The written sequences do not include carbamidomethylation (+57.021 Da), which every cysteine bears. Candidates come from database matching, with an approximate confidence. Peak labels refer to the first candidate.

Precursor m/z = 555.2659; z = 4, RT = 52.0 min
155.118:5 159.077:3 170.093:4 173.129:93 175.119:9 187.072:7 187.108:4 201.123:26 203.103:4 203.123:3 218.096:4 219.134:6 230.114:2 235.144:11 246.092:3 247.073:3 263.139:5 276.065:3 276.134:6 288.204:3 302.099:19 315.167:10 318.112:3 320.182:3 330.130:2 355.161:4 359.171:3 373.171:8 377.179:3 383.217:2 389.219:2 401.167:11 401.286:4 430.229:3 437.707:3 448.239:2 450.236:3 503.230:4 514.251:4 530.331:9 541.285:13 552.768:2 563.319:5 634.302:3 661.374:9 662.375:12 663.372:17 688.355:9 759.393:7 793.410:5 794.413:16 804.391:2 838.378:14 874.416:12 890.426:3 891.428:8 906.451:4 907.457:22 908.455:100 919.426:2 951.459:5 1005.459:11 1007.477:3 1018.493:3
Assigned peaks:
| m/z | ion |
|---|---|
| 175.12 | y1 |
| 383.22 | y3 |
| 541.29 | y5 |
| 688.36 | y6 |
| 759.39 | y7 |
| 874.42 | y8 |
| 437.71 | y8++ |
| 1005.46 | y9 |
| 503.23 | y9++ |
| 552.77 | y10++ |
| 634.30 | y11++ |
| 450.24 | b4 |
| 563.32 | b5 |
| 838.38 | b7 |
| 951.46 | b8 |
| 919.43 | y16-H2O++ |
Possible peptides:
  KYASLCDIYVMDAFGTAHR, 99%
Modifications: only the fixed ones | Formula: C98H148N26O29S2 | Mass error: -0.1 ppm | Species: Photorhabdus laumondii | Residues the ladder does not order: K1-S4, C6-D7, G15-T16, A17-H18
Probably co-isolated: TVNMMELIR [z=2] - b2 201.12, y2 288.20, b3 315.17, y3 401.29, y4 530.33, y5 661.37, y7 906.45

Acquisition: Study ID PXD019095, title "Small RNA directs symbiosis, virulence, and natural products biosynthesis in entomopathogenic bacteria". Sample organism: Photorhabdus laumondii. The sample was digested using trypsin. The mass spectrometer was Q Exactive.